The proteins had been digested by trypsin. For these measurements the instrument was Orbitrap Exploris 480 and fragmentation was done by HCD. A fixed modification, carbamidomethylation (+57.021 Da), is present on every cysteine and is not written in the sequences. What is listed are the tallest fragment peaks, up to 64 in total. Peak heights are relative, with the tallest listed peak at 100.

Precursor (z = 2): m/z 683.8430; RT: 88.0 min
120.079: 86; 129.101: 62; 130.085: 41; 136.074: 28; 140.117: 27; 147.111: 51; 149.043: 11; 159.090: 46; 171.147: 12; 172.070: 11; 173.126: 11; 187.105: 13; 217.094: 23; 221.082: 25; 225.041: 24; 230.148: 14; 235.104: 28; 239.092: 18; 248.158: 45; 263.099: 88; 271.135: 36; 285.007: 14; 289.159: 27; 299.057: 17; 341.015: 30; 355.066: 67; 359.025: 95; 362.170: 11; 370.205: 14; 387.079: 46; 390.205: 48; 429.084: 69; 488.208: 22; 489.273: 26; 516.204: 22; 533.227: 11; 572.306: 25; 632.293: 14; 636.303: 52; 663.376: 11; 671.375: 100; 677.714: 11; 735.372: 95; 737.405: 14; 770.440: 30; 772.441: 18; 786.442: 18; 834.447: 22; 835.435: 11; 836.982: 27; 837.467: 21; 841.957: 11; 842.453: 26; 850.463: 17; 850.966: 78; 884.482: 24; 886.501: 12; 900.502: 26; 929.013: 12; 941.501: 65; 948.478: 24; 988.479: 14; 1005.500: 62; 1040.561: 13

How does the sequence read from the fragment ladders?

The precursor appears at m/z 683.8430 with charge 2+; its neutral mass is 1365.671 Da.

The y-ion series, read from the C-terminus, with a start of 19.018 (water plus a proton):
y(n) 289.159: +270.141 = a gap consistent with N + R
y(n) 390.205: +101.046 = T
y(n) 489.273: +99.068 = V
y(n) 636.303: +147.030 = M(+15.99)
y(n) 735.372: +99.069 = V
y(n) 834.447: +99.075 = V
y(n) 948.478: +114.031 = N
y(n) 1005.500: +57.022 = G
What is left from the last y ion to MH+: 361.18 = an unread stretch

Starting from a proton (1.007), the b series reads from the N-terminus:
b2 263.099: +262.092 = a gap consistent with D + F, or M + M
b3 362.170: +99.071 = V
b5 533.227: +171.057 = a gap consistent with G + N
b6 632.293: +99.066 = V

Sequence with mass gaps: [262.092 Da]VGNVVM(ox)VT[270.141 Da].

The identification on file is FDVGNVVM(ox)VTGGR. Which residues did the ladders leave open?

Gap 262.092 -> FD (262.095)
Gap 270.141 -> GGR (270.144)
The whole peptide comes to 1365.671 Da, against 1365.671 measured.

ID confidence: almost certain
Peak annotations: 671.375 (y7-CH4SO), 735.372 (y7), 263.099 (b2), 120.079 (Imm-F), 941.501 (y10-CH4SO), 1005.500 (y10), 636.303 (y6), 390.205 (y4), 271.135 (internal-VGN), 770.440 (y8-CH4SO), 235.104 (a2), 289.159 (y3), 489.273 (y5), 572.306 (y6-CH4SO), 884.482 (y9-CH4SO), 948.478 (y9), 834.447 (y8), 516.204 (b5-NH3), 988.479 (y10-NH3), 370.205 (internal-VGNV), 632.293 (b6), 362.170 (b3), 533.227 (b5)